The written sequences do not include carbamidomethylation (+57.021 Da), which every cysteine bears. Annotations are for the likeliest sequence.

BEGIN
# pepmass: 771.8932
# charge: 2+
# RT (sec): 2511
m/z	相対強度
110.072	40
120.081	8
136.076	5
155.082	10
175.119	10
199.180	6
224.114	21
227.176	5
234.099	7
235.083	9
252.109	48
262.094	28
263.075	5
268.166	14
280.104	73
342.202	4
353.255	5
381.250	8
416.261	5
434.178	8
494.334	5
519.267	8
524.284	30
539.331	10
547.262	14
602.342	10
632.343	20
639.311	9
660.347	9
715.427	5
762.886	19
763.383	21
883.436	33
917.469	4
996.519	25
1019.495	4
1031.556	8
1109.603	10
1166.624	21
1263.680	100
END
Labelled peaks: 110.072 (H immonium), 120.081 (F immonium), 155.082 (int. PG), 175.119 (y1), 199.180 (int. LL-CO), 227.176 (int. LL), 252.109 (a2), 262.094 (b2-H2O), 263.075 (b2-NH3), 268.166 (int. PGL), 280.104 (b2), 381.250 (int. PGLL), 434.178 (b4), 494.334 (int. PGLLL), 519.267 (a5), 524.284 (y4), 547.262 (b5), 632.343 (y11 2+), 639.311 (y5), 660.347 (b6), 762.886 (parent-H2O 2+), 763.383 (parent-NH3 2+), 883.436 (y7), 996.519 (y8), 1019.495 (b9), 1109.603 (y9), 1166.624 (y10), 1263.680 (y11)
Sequences that fit:
* (fo)-NHPGLLLMDTTFR	80%
Observed mass: 1541.772 Da

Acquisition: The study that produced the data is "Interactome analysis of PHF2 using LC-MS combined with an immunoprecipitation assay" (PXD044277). The sample was taken from Homo sapiens. Digestion protease: trypsin. Instrument: Q Exactive (fragmentation by HCD).